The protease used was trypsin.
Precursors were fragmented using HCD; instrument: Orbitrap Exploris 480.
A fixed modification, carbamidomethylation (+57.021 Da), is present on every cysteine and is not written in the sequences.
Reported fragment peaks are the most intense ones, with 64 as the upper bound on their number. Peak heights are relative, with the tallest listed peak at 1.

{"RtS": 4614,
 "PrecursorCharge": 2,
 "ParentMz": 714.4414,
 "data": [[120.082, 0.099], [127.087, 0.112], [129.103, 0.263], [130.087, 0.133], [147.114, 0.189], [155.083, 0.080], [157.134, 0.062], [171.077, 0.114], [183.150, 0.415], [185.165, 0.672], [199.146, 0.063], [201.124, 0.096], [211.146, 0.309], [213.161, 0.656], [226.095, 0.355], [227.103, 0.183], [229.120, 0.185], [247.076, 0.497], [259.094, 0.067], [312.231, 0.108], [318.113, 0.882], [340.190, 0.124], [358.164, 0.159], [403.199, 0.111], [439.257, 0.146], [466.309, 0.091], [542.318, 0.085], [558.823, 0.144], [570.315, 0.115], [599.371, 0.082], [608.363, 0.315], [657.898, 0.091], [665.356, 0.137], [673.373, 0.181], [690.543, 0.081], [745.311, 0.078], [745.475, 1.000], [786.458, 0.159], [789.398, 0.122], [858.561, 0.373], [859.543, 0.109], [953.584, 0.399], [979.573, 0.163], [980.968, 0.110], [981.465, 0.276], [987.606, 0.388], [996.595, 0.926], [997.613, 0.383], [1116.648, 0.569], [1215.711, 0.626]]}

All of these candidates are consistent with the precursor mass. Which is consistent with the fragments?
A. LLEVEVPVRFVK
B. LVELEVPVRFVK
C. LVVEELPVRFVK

C
Per candidate, the matched b and y ions number 3 for A, 6 for B and 12 for C.

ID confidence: 0.99
Annotation: 120.08 F immonium, 129.10 y1-H2O, 130.09 y1-NH3, 147.11 y1, 183.15 internal LP-CO, 185.17 a2, 199.15 internal VV, 201.12 internal VE-CO, 211.15 internal LP, 213.16 b2, 229.12 internal VE, 259.09 internal EE, 312.23 b3, 340.19 internal ELP, 358.16 internal VEE, 439.26 internal ELPV, 542.32 a5, 558.82 y9++, 570.32 b5, 599.37 internal PVRFV, 608.36 y10++, 657.90 y11++, 745.48 y6, 858.56 y7, 987.61 y8, 1116.65 y9, 1215.71 y10